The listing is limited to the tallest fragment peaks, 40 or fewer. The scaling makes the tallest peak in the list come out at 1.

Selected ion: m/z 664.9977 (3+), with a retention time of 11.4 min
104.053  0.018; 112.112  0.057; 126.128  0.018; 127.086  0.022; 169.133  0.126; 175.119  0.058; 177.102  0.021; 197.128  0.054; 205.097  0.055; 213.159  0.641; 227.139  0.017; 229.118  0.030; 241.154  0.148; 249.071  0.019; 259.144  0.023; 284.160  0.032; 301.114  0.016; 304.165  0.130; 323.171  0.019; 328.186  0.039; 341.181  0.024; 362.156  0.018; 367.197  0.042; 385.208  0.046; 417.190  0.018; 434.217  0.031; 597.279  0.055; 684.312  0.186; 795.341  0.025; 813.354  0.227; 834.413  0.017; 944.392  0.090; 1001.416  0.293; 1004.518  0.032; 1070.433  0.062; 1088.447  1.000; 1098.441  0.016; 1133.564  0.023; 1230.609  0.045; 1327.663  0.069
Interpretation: ADNVGSALGPDWHEGLNLK
How sure: 0.60
Precursor neutral mass: 1991.971 Da
Annotation: {"301.114": "b3", "328.186": "y6-H2O 2+"}

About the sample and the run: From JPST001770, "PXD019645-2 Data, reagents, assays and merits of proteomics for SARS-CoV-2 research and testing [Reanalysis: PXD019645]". The protein sample was treated with trypsin for digestion. Analysis was carried out on Orbitrap Fusion Lumos.